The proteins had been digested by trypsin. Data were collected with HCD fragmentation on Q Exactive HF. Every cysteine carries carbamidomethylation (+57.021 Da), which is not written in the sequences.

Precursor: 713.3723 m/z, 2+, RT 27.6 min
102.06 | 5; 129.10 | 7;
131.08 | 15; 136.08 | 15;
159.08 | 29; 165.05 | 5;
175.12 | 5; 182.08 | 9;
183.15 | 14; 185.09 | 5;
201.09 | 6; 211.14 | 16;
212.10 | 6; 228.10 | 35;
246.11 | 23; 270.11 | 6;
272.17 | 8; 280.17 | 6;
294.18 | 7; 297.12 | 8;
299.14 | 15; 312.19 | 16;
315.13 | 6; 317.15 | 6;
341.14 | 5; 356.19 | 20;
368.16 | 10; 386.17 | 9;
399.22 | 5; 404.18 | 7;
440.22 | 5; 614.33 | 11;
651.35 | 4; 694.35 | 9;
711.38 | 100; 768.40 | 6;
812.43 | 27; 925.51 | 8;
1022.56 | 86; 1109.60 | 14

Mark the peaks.
711.38  y7
1022.56  y10
228.10  b3-H2O
159.08  b2
246.11  b3
356.19  y7++
312.19  int(PLT)
211.14  int(PL)
131.08  a2
299.14  b4-H2O
1109.60  y11
183.15  int(PL-CO)
614.33  y6
386.17  b5-H2O
694.35  y7-NH3
925.51  y9
272.17  y2
404.18  b5
294.18  int(PLT-H2O)
317.15  b4
175.12  y1
440.22  int(PPSSA)
185.09  int(SP)
399.22  int(SPLT)

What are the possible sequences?
1. SASASPLTPPSSAPR (0.99)

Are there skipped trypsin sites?
Missed cleavages: none.